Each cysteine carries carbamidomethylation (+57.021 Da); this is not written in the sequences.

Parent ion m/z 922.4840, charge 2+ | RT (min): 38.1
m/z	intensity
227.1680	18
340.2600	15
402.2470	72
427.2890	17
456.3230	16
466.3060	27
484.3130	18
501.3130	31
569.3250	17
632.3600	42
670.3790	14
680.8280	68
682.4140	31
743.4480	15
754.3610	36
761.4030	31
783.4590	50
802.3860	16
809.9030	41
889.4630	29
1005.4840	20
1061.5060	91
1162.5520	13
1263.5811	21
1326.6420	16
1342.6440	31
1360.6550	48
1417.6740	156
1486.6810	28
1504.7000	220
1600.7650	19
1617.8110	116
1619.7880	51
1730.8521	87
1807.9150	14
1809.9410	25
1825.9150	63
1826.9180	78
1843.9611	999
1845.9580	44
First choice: ILISGPTTGDQEMVLNR
Conf.: 0.99
Could also be: n/a
Modifications: none
Calculated mass: 1842.9509 Da
Share of listed intensity explained: 83%
Backbone bonds with an ion: 13 of 16
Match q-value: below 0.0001
From protein: tRNA uridine(34) hydroxylase (trhO, A5FLI0)
Neutral mass: 1842.953 Da
Order not fixed by the main ion series: G9-D10, L15-R17
What each peak is:
1843.9611 parent
1504.7000 y14
1417.6740 y13
1617.8110 y15
1061.5060 y9
1730.8521 y16
402.2470 y3
680.8280 y12++
783.4590 b8
1360.6550 y12
632.3600 y5
682.4140 b7
1342.6440 y12-H2O
501.3130 y4
761.4030 y6
889.4630 y7
1486.6810 y14-H2O
466.3060 b5-H2O
1263.5811 y11
1600.7650 y15-NH3
484.3130 b5
427.2890 b4
1326.6420 b13-NH3
340.2600 b3
1162.5520 y10

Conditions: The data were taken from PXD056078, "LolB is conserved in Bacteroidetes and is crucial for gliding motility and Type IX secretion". Sample species: Flavobacterium johnsoniae. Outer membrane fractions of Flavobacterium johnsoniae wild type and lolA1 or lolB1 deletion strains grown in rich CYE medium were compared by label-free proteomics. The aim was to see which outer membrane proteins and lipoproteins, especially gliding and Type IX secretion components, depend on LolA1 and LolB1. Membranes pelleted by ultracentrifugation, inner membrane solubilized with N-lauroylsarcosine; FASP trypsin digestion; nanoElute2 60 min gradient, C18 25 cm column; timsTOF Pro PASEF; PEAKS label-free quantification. Enzyme used for proteolysis: trypsin. The spectra were recorded on timsTOF Pro.